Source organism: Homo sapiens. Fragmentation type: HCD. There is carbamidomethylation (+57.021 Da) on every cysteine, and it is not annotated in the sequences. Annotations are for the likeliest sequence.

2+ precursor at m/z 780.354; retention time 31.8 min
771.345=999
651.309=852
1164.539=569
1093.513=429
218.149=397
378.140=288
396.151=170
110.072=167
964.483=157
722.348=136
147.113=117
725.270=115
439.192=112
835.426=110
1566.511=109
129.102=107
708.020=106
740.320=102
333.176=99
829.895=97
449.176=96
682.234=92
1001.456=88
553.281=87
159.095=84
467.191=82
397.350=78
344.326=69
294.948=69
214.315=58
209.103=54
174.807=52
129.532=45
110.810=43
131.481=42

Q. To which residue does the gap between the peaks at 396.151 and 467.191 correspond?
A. The residue mass of alanine (A) is 71.037, which matches the gap of 71.040.

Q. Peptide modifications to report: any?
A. No, there is none to report.

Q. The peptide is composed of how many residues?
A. Length: 13 residues.

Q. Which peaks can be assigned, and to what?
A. y1 at 147.113; y2 at 218.149; y3 at 333.176; y6 at 722.348; y7 at 835.426; y8 at 964.483; y9 at 1093.513; y10 at 1164.539; y11 2+ at 651.309; b3 at 396.151; b4 at 467.191; b6 at 725.270; y1-H2O at 129.102; b3-H2O at 378.140; b4-H2O at 449.176; a4 at 439.192; precursor-H2O 2+ at 771.345; int(HA) at 209.103; immonium H at 110.072

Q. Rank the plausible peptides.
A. EEHAEELNFQDAK, 0.99

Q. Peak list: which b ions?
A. b3, b4 and b6.

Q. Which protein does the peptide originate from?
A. Protein-lysine methyltransferase METTL21C (METTL21C, Q5VZV1), residues 103 to 115.

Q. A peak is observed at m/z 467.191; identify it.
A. That peak, m/z 467.191, is b4: the first 4 residues (EEHA), charge 1+.